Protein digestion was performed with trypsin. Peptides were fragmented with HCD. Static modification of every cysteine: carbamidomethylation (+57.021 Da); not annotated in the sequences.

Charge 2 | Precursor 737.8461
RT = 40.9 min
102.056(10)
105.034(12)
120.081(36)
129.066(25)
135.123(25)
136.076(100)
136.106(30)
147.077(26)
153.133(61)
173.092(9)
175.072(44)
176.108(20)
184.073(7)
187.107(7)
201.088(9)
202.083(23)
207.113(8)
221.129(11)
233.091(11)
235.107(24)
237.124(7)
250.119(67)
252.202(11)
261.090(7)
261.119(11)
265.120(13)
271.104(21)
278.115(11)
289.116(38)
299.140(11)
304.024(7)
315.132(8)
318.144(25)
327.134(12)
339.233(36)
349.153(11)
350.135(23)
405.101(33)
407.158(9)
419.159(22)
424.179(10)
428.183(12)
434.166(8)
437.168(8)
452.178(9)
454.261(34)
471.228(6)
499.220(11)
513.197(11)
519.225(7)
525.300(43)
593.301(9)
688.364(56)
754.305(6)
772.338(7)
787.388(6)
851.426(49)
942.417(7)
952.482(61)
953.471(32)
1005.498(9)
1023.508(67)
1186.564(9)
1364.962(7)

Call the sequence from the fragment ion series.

The precursor m/z of 737.8461 at charge 2+ translates to a neutral mass of 1473.678 Da.

Starting from water plus a proton (19.018), the y series reads from the C-terminus:
y1 153.133: +134.115 = K(+6.02)
y2 252.202: +99.069 = V
y3 339.233: +87.031 = S
y4 454.261: +115.028 = D
y5 525.300: +71.039 = A
y6 688.364: +163.064 = Y
y7 851.426: +163.062 = Y
y8 952.482: +101.056 = T
y9 1023.508: +71.026 = A
y10 1186.564: +163.056 = Y
From the last y ion to the intact peptide (MH+): 288.12 = possibly C(+57.02) + K (order not shown)

b ions: N-terminus first, starting mass one proton (1.007):
b2 175.072: +174.065 = a mass that would fit S + S
b3 289.116: +114.044 = N
b4 452.178: +163.062 = Y

Result: [gap 174.065]NYATYYADSVK[+6.0201], incomplete where a mass is shown.

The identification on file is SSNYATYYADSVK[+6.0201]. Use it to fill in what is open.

SS weighs 174.064, for the gap of 174.065.
Whole peptide: calculated 1473.672 Da, measured 1473.678.

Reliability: almost certain, 99%
Assigned peaks: 136.076 is imm(Y), 1023.508 is y9, 250.119 is int NY-CO, 153.133 is y1, 952.482 is y8, 688.364 is y6, 851.426 is y7, 175.072 is b2, 525.300 is y5, 289.116 is b3, 339.233 is y3, 454.261 is y4, 136.106 is y1-NH3, 147.077 is a2, 135.123 is y1-H2O, 235.107 is int YA, 350.135 is int YAD, 202.083 is int SN, 271.104 is b3-H2O, 265.120 is int TY, 428.183 is int TYY, 327.134 is int YY, 349.153 is int NYA, 278.115 is int NY, 499.220 is int YATY, 299.140 is int YY-CO, 252.202 is y2, 513.197 is int YYAD, 261.119 is a3, 1186.564 is y10, 173.092 is int AT, 1005.498 is y9-H2O, 452.178 is b4, 207.113 is int YA-CO, 434.166 is b4-H2O, 437.168 is int YADS, 184.073 is int SN-H2O, 237.124 is int TY-CO, 187.107 is int SV